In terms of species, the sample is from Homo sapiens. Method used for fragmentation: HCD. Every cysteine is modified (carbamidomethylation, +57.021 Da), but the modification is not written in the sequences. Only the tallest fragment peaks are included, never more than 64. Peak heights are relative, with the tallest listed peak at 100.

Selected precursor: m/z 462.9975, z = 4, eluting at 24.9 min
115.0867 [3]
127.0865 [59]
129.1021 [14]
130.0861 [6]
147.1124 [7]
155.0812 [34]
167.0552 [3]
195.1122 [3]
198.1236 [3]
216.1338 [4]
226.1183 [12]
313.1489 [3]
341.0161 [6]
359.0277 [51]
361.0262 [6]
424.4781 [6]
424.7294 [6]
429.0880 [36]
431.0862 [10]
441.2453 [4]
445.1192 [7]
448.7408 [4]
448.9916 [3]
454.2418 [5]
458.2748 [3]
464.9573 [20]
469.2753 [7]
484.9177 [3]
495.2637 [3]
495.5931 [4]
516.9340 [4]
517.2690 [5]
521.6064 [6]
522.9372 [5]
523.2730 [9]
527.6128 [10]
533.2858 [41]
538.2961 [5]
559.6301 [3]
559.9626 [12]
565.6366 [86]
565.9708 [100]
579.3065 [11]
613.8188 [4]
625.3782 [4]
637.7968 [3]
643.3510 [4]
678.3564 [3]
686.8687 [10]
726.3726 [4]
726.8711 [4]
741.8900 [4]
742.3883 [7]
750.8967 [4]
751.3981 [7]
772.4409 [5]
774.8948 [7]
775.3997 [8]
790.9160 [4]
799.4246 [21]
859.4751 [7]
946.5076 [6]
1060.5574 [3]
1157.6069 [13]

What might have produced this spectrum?
GPPPQSKPNSSFRPPQK (high, 99%)

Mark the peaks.
| m/z | ion |
|---|---|
| 127.09 | a2 |
| 129.10 | y1-H2O |
| 130.09 | y1-NH3 |
| 147.11 | y1 |
| 155.08 | b2 |
| 195.11 | internal PP |
| 198.12 | internal PQ-CO |
| 216.13 | internal SK |
| 226.12 | internal PQ |
| 313.15 | internal PQS |
| 424.48 | y15++++ |
| 424.73 | y15++++ iso1 |
| 441.25 | internal PQSK |
| 448.74 | y16++++ |
| 448.99 | y16++++ iso1 |
| 469.28 | y4 |
| 533.29 | y14+++ |
| 538.30 | internal PPQSK |
| 565.64 | y15+++ |
| 565.97 | y15+++ iso1 |
| 579.31 | y10++ |
| 625.38 | y5 |
| 643.35 | y11++ |
| 678.36 | y12-NH3++ |
| 686.87 | y12++ |
| 741.89 | y13-H2O++ |
| 742.39 | y13-NH3++ |
| 750.90 | y13++ |
| 751.40 | y13++ iso1 |
| 772.44 | y6 |
| 790.92 | y14-NH3++ |
| 799.42 | y14++ |
| 859.48 | y7 |
| 946.51 | y8 |
| 1060.56 | y9 |
| 1157.61 | y10 |